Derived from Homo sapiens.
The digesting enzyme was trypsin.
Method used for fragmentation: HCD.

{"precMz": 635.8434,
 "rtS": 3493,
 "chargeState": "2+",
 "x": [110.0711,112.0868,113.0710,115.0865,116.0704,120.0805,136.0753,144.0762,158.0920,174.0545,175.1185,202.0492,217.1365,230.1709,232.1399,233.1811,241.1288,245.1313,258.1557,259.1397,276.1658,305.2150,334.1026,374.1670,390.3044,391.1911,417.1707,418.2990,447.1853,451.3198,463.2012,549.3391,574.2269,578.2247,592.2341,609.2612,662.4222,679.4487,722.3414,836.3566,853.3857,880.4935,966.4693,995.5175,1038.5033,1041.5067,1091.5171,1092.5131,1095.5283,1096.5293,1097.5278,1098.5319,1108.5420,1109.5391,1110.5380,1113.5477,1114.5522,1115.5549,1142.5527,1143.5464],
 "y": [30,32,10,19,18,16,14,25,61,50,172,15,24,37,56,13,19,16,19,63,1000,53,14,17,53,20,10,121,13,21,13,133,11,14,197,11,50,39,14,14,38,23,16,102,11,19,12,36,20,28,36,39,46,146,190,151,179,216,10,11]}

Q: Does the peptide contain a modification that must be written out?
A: Yes, this peptide has a TMTpro tag on the N-terminus and dioxidation on W4.

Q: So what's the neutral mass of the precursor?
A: M = (m/z − 1.00728) × 2 = 1269.672 Da.

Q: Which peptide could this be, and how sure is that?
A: [+304.2071]-LMIW[+31.9898]DTR [90%]

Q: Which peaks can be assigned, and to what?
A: 112.0868 Imm-R-NH3; 158.0920 y(1)-NH3; 175.1185 y(1); 217.1365 MI-CO internal; 245.1313 MI internal; 258.1557 y(2)-H2O; 259.1397 y(2)-NH3; 276.1658 y(2); 305.2150 intact tag; 334.1026 W[+31.9898]D internal; 374.1670 y(3)-NH3; 390.3044 a(1); 391.1911 y(3); 418.2990 b(1); 447.1853 IW[+31.9898]D internal; 463.2012 MIW[+31.9898] internal; 549.3391 b(2); 578.2247 MIW[+31.9898]D internal; 592.2341 y(4)-NH3; 609.2612 y(4); 662.4222 b(3); 722.3414 y(5); 836.3566 y(6)-NH3; 853.3857 y(6); 880.4935 b(4); 995.5175 b(5)

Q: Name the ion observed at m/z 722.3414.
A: At m/z 722.3414: y(5), corresponding to the last 5 residues (IWDTR), charge 1+.

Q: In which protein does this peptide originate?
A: Histone-binding protein RBBP4 (RBBP4, Q09028), residues 252 to 258; the same sequence is also encoded elsewhere (other genes: 1).

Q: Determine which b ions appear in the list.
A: b1, b2, b3, b4 and b5.